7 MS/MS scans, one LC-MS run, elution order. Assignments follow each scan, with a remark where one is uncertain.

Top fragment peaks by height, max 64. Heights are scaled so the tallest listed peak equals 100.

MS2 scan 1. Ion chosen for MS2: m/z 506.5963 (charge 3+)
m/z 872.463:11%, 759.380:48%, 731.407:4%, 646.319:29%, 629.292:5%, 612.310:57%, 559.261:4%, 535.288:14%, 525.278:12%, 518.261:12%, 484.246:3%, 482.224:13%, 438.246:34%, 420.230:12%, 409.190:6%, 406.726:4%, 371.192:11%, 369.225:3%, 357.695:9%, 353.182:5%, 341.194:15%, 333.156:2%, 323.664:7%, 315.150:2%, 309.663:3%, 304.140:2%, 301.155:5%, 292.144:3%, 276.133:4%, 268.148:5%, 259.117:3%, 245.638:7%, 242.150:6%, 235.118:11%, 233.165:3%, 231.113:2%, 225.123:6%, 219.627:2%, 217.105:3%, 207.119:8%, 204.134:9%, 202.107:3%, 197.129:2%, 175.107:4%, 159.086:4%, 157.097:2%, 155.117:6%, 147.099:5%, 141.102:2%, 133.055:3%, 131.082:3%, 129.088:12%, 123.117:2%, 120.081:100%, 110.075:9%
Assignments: 204.13 y2; 341.19 y3; 438.25 y4; 219.63 y4 2+; 525.28 y5; 612.31 y6; 759.38 y7; 872.46 y8; 242.15 b2; 371.19 b3; 518.26 b4; 646.32 b5; 323.66 b5 2+; 225.12 b2-NH3; 353.18 b3-H2O; 629.29 b5-NH3; 315.15 b5-NH3 2+; 235.12 int PH; 276.13 int FQ; 120.08 immonium F
Peptide call: [Delta:H(2)C(2)]-SKEFQLFSSPHGK (confidence 85%)

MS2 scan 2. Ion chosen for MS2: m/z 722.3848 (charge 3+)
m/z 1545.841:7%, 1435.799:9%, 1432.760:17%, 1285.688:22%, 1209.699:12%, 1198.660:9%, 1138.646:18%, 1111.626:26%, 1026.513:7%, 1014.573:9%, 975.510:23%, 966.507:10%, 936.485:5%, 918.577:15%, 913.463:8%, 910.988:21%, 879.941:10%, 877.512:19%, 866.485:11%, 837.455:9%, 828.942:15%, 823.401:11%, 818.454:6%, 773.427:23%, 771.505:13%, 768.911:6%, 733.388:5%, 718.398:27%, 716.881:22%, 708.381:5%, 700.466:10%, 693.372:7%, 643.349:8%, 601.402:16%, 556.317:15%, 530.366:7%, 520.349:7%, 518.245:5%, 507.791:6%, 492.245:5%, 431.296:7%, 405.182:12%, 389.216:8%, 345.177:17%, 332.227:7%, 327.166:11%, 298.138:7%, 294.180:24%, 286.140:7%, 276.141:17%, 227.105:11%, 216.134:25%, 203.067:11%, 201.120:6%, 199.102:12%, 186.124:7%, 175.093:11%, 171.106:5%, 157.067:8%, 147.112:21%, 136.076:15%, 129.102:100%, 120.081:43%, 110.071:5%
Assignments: 147.11 y1; 294.18 y2; 520.35 y4; 877.51 y7; 1014.57 y8; 507.79 y8 2+; 1111.63 y9; 556.32 y9 2+; 1198.66 y10; 1285.69 y11; 643.35 y11 2+; 1432.76 y12; 716.88 y12 2+; 1545.84 y13; 773.43 y13 2+; 837.46 y14 2+; 910.99 y15 2+; 975.51 y16 2+; 693.37 y17 3+; 216.13 b2; 345.18 b3; 492.25 b4; 733.39 b6; 823.40 b14 2+; 879.94 b15 2+; 936.49 b16 2+; 129.10 y1-H2O; 828.94 y14-NH3 2+; 966.51 y16-H2O 2+; 327.17 b3-H2O; 389.22 int FQL; 110.07 immonium H; 120.08 immonium F
Peptide call: SKEFQLFSSPHGK[Carbamidomethyl]DLLFK (confidence 60%); else SKEFQLFSSPHGKD[Carbamidomethyl]LLFK (confidence 10%)
Same sequence; the site is what is uncertain.

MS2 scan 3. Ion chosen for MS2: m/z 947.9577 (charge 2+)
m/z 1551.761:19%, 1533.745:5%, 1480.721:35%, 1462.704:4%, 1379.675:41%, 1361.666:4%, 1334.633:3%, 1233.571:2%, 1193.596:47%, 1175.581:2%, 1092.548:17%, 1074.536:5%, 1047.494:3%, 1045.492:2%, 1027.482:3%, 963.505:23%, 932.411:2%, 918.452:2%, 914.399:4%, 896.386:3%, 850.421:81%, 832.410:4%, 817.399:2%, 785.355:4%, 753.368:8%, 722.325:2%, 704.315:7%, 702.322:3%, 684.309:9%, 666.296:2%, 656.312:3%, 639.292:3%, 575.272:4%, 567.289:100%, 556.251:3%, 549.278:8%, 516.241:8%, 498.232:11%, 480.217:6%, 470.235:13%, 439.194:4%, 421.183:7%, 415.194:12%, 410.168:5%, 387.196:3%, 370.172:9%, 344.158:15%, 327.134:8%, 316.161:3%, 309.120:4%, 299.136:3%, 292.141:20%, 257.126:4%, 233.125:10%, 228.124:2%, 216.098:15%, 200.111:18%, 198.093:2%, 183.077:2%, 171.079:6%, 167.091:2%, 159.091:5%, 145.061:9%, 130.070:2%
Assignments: 470.24 y3; 567.29 y4; 753.37 y5; 850.42 y6; 963.51 y7; 1092.55 y8; 1193.60 y9; 1379.68 y10; 1480.72 y11; 1551.76 y12; 145.06 b2; 216.10 b3; 344.16 b4; 415.19 b5; 516.24 b6; 702.32 b7; 932.41 b9; 1045.49 b10; 549.28 y4-H2O; 832.41 y6-H2O; 1074.54 y8-H2O; 1175.58 y9-H2O; 1361.67 y10-H2O; 1462.70 y11-H2O; 1533.75 y12-H2O; 327.13 b4-NH3; 498.23 b6-H2O; 684.31 b7-H2O; 785.36 b8-H2O; 914.40 b9-H2O; 1027.48 b10-H2O; 316.16 a4; 387.20 a5; 257.13 int GAQ; 292.14 int PH[Carbamidomethyl]; 421.18 int PH[Carbamidomethyl]E; 575.27 int PWPH[Carbamidomethyl]; 704.32 int PWPH[Carbamidomethyl]E; 159.09 immonium W
Peptide call: SGAQATWTELPWPH[Carbamidomethyl]EK (confidence 55%); else SGAQATWTELPWPHE[Carbamidomethyl]K (confidence 15%)
Same sequence; the site is what is uncertain.

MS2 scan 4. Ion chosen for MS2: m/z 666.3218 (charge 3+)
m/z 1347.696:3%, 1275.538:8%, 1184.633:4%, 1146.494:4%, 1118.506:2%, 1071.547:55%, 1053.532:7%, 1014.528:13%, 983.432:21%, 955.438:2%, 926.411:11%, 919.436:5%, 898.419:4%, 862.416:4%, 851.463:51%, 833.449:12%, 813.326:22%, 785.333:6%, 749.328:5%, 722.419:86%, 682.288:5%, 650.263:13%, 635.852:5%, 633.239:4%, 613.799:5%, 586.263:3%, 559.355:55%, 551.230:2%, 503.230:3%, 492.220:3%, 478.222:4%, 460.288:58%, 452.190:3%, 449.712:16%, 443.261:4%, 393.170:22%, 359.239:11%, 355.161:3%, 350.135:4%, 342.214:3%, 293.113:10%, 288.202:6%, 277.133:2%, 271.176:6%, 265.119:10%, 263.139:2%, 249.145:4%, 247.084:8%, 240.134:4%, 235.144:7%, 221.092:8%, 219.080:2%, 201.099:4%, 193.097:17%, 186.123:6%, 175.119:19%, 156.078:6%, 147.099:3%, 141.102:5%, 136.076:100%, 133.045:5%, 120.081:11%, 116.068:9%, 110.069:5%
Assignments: 175.12 y1; 288.20 y2; 359.24 y3; 460.29 y4; 559.36 y5; 722.42 y6; 851.46 y7; 1014.53 y8; 1071.55 y9; 1184.63 y10; 1347.70 y11; 503.23 b4; 650.26 b5; 813.33 b6; 926.41 b7; 983.43 b8; 492.22 b8 2+; 1146.49 b9; 1275.54 b10; 271.18 y2-NH3; 342.21 y3-NH3; 443.26 y4-NH3; 833.45 y7-H2O; 1053.53 y9-H2O; 586.26 b5-CH4SO; 633.24 b5-NH3; 749.33 b6-CH4SO; 862.42 b7-CH4SO; 919.44 b8-CH4SO; 219.08 a2; 785.33 a6; 898.42 a7; 955.44 a8; 1118.51 a9; 193.10 int GY-CO; 221.09 int GY; 235.14 int YV-CO; 263.14 int YV; 265.12 int YE-CO; 293.11 int YE; 350.14 int GYE; 136.08 immonium Y
Peptide call: MDAK[Carbamidomethyl]M[Oxidation]YLGYEYVTAIR (confidence 40%); else [Carbamidomethyl]-MDAKM[Oxidation]YLGYEYVTAIR (confidence 20%); else MD[Carbamidomethyl]AKM[Oxidation]YLGYEYVTAIR (confidence 10%)
Same sequence; the site is what is uncertain.

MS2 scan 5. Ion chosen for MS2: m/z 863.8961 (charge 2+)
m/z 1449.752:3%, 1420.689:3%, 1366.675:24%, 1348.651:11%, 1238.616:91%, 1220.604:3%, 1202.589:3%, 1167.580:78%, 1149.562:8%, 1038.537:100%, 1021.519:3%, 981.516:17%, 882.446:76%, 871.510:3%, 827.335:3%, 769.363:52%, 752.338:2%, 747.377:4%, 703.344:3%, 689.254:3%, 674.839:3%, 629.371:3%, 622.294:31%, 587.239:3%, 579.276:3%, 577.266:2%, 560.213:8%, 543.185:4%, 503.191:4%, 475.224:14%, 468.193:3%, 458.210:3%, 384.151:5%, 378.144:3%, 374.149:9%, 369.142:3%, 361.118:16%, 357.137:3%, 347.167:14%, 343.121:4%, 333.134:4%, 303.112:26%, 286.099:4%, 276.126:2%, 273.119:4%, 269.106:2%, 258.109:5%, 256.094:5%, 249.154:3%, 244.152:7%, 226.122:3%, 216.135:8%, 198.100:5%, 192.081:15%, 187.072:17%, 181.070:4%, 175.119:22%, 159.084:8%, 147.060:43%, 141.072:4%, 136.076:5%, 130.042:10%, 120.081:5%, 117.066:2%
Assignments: 175.12 y1; 347.17 y3; 475.22 y4; 622.29 y5; 769.36 y6; 882.45 y7; 981.52 y8; 1038.54 y9; 1167.58 y10; 1238.62 y11; 1366.68 y12; 187.07 b2; 361.12 b3; 560.21 b5; 689.25 b6; 273.12 y2-NH3; 752.34 y6-NH3; 1021.52 y9-NH3; 1149.56 y10-H2O; 1220.60 y11-H2O; 674.84 y12-H2O 2+; 543.19 b5-NH3; 827.34 b8-H2O; 258.11 int AEG; 303.11 int C[Propionamide]Q; 374.15 int C[Propionamide]QA; 503.19 int EC[Propionamide]QA; 120.08 immonium F
Peptide call: GEC[Propionamide]QAEGVLFFQGDR (confidence 75%)

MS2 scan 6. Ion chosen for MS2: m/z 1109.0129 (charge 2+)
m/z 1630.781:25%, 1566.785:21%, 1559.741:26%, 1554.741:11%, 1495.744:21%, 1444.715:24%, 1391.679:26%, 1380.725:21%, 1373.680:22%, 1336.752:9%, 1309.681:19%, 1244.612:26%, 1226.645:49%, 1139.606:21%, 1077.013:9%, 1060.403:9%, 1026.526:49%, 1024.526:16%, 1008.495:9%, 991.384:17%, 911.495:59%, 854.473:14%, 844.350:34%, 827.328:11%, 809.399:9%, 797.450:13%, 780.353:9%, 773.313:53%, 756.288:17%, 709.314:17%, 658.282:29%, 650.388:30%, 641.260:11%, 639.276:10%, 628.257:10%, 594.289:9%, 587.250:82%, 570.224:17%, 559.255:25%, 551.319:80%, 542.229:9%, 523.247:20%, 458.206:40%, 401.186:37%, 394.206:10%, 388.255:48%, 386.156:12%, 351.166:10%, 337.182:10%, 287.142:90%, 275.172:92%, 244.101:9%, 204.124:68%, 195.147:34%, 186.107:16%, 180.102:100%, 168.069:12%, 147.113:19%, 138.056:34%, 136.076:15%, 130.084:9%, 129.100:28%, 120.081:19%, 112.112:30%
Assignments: 147.11 y1; 275.17 y3; 388.26 y4; 551.32 y5; 650.39 y6; 797.45 y7; 854.47 y8; 911.50 y9; 1026.53 y10; 1139.61 y11; 1226.65 y12; 1373.68 y13; 1444.72 y14; 1559.74 y15; 1630.78 y16; 287.14 b2; 401.19 b3; 458.21 b4; 587.25 b5; 658.28 b6; 773.31 b7; 844.35 b8; 991.38 b9; 1309.68 y13-CH4SO; 1380.73 y14-CH4SO; 1495.74 y15-CH4SO; 1566.79 y16-CH4SO; 570.22 b5-NH3; 641.26 b6-NH3; 756.29 b7-NH3; 827.33 b8-NH3; 1060.40 b10-H2O; 559.26 a5; 1077.01 precursor-CH4SO 2+; 120.08 immonium F; 136.08 immonium Y
Peptide call: [Acetyl]-IMNGEADAM[Oxidation]SLDGGFVYIAGK (confidence 75%)

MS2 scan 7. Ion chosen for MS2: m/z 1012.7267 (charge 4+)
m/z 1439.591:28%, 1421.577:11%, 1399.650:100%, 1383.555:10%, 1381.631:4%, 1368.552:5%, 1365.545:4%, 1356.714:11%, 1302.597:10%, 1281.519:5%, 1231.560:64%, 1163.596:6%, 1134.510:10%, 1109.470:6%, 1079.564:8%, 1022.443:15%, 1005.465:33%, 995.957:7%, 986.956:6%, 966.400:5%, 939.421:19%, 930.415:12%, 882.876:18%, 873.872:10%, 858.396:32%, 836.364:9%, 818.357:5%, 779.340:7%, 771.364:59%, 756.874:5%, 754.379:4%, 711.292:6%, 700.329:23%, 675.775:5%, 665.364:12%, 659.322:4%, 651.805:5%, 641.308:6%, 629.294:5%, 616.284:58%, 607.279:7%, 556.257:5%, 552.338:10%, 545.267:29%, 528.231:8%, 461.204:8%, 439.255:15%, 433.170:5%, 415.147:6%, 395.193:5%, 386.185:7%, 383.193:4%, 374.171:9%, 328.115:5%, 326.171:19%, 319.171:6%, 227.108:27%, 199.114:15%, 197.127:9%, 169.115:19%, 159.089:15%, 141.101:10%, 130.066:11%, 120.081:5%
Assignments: 319.17 y3; 545.27 y5; 771.36 y7; 386.19 y7 2+; 858.40 y8; 1005.47 y9; 1134.51 y10; 1231.56 y11; 616.28 y11 2+; 1302.60 y12; 651.81 y12 2+; 1399.65 y13; 700.33 y13 2+; 756.87 y14 2+; 779.34 b6; 836.36 b7; 1022.44 b8; 1109.47 b9; 1281.52 b11; 1368.55 b12; 1439.59 b13; 818.36 b15 2+; 882.88 b16 2+; 939.42 b17 2+; 995.96 b18 2+; 607.28 y11-H2O 2+; 1381.63 y13-H2O; 675.78 b12-H2O 2+; 1421.58 b13-H2O; 711.29 b13-H2O 2+; 873.87 b16-H2O 2+; 930.42 b17-H2O 2+; 986.96 b18-H2O 2+; 197.13 int PV; 326.17 int PVE; 374.17 int PEF; 395.19 int PAPE; 439.26 int PVEL; 461.20 int PEFS; 552.34 int PVELI; 629.29 int PAPEFS; 120.08 immonium F; 159.09 immonium W
Peptide call: LH[Carbamidomethyl]DNQNGWSGDSAPVELILSDETLPAPEFSPEPESGR (confidence 55%); else LHD[Carbamidomethyl]NQNGWSGDSAPVELILSDETLPAPEFSPEPESGR (confidence 10%); else [Carbamidomethyl]-LHDNQNGWSGDSAPVELILSDETLPAPEFSPEPESGR (confidence 5%)
Same sequence; the site is what is uncertain.

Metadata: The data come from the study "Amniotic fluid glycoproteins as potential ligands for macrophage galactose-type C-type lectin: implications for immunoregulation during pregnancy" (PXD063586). The origin of the sample is Homo sapiens. The sample: material: amniotic fluid. Protease for the digest: trypsin. Analysis was carried out on Orbitrap Exploris 480.